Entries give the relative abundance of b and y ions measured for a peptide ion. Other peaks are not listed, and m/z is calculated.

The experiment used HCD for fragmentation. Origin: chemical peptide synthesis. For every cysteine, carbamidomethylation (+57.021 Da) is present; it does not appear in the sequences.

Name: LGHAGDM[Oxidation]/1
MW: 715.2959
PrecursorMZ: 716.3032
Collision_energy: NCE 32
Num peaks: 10
166.053 9 y1
281.080 5 y2
308.172 100 b3
338.102 4 y3
379.209 51 b4
409.139 14 y4
436.230 14 b5
546.198 25 y5
551.257 28 b6
603.219 9 y6

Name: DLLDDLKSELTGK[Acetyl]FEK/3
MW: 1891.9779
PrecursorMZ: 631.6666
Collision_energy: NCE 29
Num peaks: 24
147.113 5 y1
229.118 63 b2
276.155 4 y2
342.202 6 b3
376.203 5 y6(2+)
423.224 9 y3
432.745 1 y7(2+)
457.229 6 b4
572.256 2 b5
593.329 3 y4
604.830 15 y10(2+)
650.351 20 y5
661.372 18 y11(2+)
685.340 2 b6
718.885 18 y12(2+)
751.398 26 y6
776.399 67 y13(2+)
832.941 100 y14(2+)
864.483 10 y7
993.525 6 y8
1029.510 5 b9
1080.557 24 y9
1142.594 1 b10
1208.652 5 y10

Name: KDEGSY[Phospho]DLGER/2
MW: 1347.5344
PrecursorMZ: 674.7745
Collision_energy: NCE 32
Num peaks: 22
175.119 30 y1
244.129 28 b2
304.162 4 y2
361.183 26 y3
373.172 20 b3
430.193 3 b4
460.181 3 y7(2+)
474.267 88 y4
488.692 3 y8(2+)
517.225 2 b5
553.214 2 y9(2+)
589.294 13 y5
760.255 3 b6
832.324 17 y6
875.282 30 b7
919.356 25 y7
976.377 91 y8
988.366 6 b8
1045.387 4 b9
1105.420 39 y9
1174.430 7 b10
1220.447 100 y10

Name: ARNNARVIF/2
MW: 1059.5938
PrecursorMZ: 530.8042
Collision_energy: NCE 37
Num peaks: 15
166.086 35 y1
228.146 17 b2
228.619 3 b4(2+)
264.138 5 b5(2+)
279.170 16 y2
342.188 100 b3
391.723 34 b7(2+)
448.265 37 b8(2+)
456.231 23 b4
495.286 8 y8(2+)
527.268 17 b5
534.340 8 y4
605.377 17 y5
719.420 22 y6
833.463 71 y7

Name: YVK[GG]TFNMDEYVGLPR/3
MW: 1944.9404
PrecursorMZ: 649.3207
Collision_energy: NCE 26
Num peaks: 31
175.119 1 y1
263.139 16 b2
271.176 5 y5(2+)
272.172 14 y2
352.708 4 y6(2+)
385.256 8 y3
434.222 2 b6(2+)
442.277 100 y4
499.742 2 b7(2+)
505.277 7 b3
540.263 2 y9(2+)
541.346 55 y5
557.255 8 b8(2+)
606.325 4 b4
621.777 10 b9(2+)
703.308 5 b10(2+)
704.409 34 y6
752.842 1 b11(2+)
753.393 4 b5
833.452 19 y7
842.412 24 y13(2+)
867.436 8 b6
891.946 2 y14(2+)
948.479 17 y8
998.476 4 b7
1079.519 4 y9
1113.503 4 b8
1193.562 1 y10
1242.546 14 b9
1340.630 1 y11
1405.609 6 b10

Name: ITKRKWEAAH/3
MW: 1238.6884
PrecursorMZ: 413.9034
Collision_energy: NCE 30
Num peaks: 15
156.077 63 y1
215.139 5 b2
227.114 9 y2
298.151 6 y3
407.258 2 b6(2+)
427.194 4 y4
449.238 4 y7(2+)
471.780 3 b7(2+)
507.298 3 b8(2+)
513.286 35 y8(2+)
542.817 9 b9(2+)
563.809 100 y9(2+)
613.273 2 y5
627.430 2 b5
741.368 2 y6

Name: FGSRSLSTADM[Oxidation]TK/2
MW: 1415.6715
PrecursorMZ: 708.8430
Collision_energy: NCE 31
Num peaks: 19
147.113 33 y1
248.160 38 y2
395.196 43 y3
510.223 15 y4
511.749 22 b10(2+)
581.260 5 y5
585.266 5 b11(2+)
635.309 4 y12(2+)
635.790 5 b12(2+)
648.346 12 b6
682.308 11 y6
735.378 6 b7
769.340 10 y7
836.426 13 b8
907.463 22 b9
969.456 4 y9
1022.490 100 b10
1169.526 21 b11
1270.573 16 b12

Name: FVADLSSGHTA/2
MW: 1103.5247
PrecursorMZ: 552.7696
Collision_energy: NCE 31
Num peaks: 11
247.144 71 b2
318.181 10 b3
328.162 10 y3
385.183 8 y4
433.208 12 b4
472.215 14 y5
546.292 2 b5
559.247 32 y6
672.331 20 y7
787.358 24 y8
858.395 100 y9

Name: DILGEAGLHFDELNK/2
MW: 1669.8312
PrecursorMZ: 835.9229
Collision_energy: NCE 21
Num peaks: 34
147.113 13 y1
229.118 30 b2
261.156 24 y2
342.202 18 b3
374.240 17 y3
399.224 10 b4
503.282 27 y4
528.266 20 b5
572.293 9 y10(2+)
599.304 18 b6
618.309 12 y5
636.815 6 y11(2+)
649.307 2 b12(2+)
656.325 13 b7
665.325 54 y12(2+)
705.849 3 b13(2+)
721.867 100 y13(2+)
762.870 5 b14(2+)
765.378 25 y6
769.409 20 b8
778.409 27 y14(2+)
902.437 49 y7
906.468 17 b9
1015.521 10 y8
1053.536 12 b10
1072.542 43 y9
1143.579 33 y10
1168.563 17 b11
1272.622 8 y11
1297.606 12 b12
1329.643 27 y12
1410.690 18 b13
1442.727 7 y13
1524.733 12 b14

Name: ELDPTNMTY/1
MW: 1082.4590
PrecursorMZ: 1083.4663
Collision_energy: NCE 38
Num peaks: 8
182.081 40 y1
243.134 18 b2
283.129 100 y2
358.161 60 b3
528.212 35 y4
556.261 22 b5
726.313 8 y6
801.345 8 b7

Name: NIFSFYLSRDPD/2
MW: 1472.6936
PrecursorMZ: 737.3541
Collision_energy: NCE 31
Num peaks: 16
228.134 94 b2
231.098 36 y2
346.124 13 y3
375.203 28 b3
433.206 17 y7(2+)
462.235 7 b4
502.226 20 y4
589.258 49 y5
702.342 51 y6
772.366 5 b6
865.405 66 y7
1012.473 45 y8
1099.505 81 y9
1128.584 7 b9
1243.611 17 b10
1246.574 100 y10

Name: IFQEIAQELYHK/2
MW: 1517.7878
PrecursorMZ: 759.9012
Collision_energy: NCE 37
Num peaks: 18
147.113 14 y1
261.160 40 b2
284.172 100 y2
389.218 37 b3
444.732 3 y7(2+)
447.235 53 y3
518.261 28 b4
560.319 27 y4
631.345 3 b5
689.362 25 y5
702.382 1 b6
817.420 16 y6
888.457 65 y7
959.483 2 b8
1001.541 31 y8
1130.584 30 y9
1258.643 7 y10
1405.711 2 y11

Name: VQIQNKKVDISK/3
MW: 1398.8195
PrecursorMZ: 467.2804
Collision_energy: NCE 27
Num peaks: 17
147.113 6 y1
228.134 21 b2
234.145 5 y2
341.218 2 b3
345.213 2 y6(2+)
347.229 7 y3
420.259 1 b7(2+)
462.256 3 y4
466.282 3 y8(2+)
527.306 4 b9(2+)
530.311 9 y9(2+)
561.324 4 y5
586.854 100 y10(2+)
650.883 41 y11(2+)
689.419 5 y6
817.514 2 y7
931.557 4 y8

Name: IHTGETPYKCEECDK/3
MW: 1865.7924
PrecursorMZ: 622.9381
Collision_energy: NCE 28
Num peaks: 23
147.113 5 y1
251.150 53 b2
262.140 2 y2
352.198 6 b3
420.647 2 y6(2+)
422.170 4 y3
484.694 5 y7(2+)
538.262 2 b5
551.213 4 y4
614.752 12 y9(2+)
639.310 5 b6
665.276 15 y10(2+)
680.256 4 y5
729.797 2 y11(2+)
758.308 17 y12(2+)
808.832 100 y13(2+)
840.286 14 y6
860.851 3 b14(2+)
877.361 5 y14(2+)
899.426 3 b8
968.381 5 y7
1131.445 2 y8
1228.497 6 y9